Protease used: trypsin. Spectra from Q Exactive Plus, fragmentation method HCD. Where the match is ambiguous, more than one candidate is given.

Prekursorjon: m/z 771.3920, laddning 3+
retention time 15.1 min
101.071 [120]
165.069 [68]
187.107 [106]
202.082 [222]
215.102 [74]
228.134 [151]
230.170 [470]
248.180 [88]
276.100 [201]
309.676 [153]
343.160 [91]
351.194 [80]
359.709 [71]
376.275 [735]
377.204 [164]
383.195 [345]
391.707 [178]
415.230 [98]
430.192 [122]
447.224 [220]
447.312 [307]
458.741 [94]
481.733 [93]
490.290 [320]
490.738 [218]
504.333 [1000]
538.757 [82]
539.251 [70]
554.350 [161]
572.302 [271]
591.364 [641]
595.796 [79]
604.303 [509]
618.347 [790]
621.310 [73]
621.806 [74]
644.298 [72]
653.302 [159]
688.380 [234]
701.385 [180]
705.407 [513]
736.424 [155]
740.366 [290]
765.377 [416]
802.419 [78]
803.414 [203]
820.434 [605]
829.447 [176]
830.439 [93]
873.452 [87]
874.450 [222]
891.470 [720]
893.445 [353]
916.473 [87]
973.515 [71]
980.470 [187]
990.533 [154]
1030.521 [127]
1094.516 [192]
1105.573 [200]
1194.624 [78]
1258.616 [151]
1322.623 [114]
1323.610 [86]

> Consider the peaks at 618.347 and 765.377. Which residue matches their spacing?
The peaks are 147.030 apart, matching methionine (M) with oxidation with residue mass 147.035.

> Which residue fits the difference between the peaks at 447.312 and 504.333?
That is a gap of 57.021, so it matches glycine (G) (residue mass 57.021).

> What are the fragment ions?
376.28,y(1) +K[+229.1629]
447.31,y(2) +A
504.33,y(3) +G
591.36,y(4) +S
705.41,y(5) +N
820.43,y(6) +D
891.47,y(7) +A
990.53,y(8) +V
1105.57,y(9) +D
377.20,b(1) +[+229.1629]-M[+15.9949]
490.29,b(2) +I
618.35,b(3) +Q
765.38,b(4) +M[+15.9949]
893.45,b(5) +Q
980.47,b(6) +S
1094.52,b(7) +N
1322.62,b(9) +LD
688.38,y(5)-NH3
802.42,y(6)-H2O
803.41,y(6)-NH3
873.45,y(7)-H2O
874.45,y(7)-NH3
973.52,y(8)-NH3
554.35,b(3)-CH4SO
701.39,b(4)-CH4SO
829.45,b(5)-CH4SO
916.47,b(6)-CH4SO
1030.52,b(7)-CH4SO
187.11,int. DV-CO
202.08,int. SN
215.10,int. DV
228.13,int. NL
276.10,int. QM[+15.9949]
343.16,int. NLD
430.19,int. SNLD
101.07,imm Q
230.17,tag ion

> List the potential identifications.
[+229.1629]-M[+15.9949]IQM[+15.9949]QSNLDVADNSGAK[+229.1629]
Conf.: firm, 99%

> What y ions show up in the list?
y1, y2, y3, y4, y5, y6, y7, y8 and y9.